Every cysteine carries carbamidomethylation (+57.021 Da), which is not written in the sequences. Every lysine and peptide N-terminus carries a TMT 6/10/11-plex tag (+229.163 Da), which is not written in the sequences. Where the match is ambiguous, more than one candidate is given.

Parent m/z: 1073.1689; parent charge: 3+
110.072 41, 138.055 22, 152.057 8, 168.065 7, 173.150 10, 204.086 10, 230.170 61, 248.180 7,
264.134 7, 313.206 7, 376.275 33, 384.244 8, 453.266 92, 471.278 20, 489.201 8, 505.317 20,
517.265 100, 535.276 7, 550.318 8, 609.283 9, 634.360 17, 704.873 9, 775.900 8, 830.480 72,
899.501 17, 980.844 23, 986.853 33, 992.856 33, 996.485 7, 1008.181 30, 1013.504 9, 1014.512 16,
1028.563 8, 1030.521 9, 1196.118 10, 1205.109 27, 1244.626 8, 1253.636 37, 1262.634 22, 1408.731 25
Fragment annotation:
376.28  y1
505.32  y2
634.36  y3
830.48  y5
899.50  y6-H3PO4
1408.73  y10-H3PO4
704.87  y10-H3PO4++
384.24  b2-CH4SO
517.27  b3-H3PO4
110.07  Imm-H
230.17  whole tag
Top hit: M[Oxidation]AS[Phospho]PPPSGPPSAAHTPFHQS[Phospho]PVEEK (tentative, 60%) / M[Oxidation]ASPPPS[Phospho]GPPSAAHTPFHQS[Phospho]PVEEK (speculative, 15%) / M[Oxidation]ASPPPSGPPSAAHT[Phospho]PFHQS[Phospho]PVEEK (speculative, 10%)
The site of the modification is ambiguous.
Protein match: Microtubule-associated protein 1A (Map1a, Q9QYR6); Location: 989-1013; Organism: Mus musculus

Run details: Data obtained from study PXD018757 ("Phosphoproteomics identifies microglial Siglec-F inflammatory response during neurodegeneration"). Organism of origin: Mus musculus. Cleaved with trypsin. Peptide fragmentation: HCD.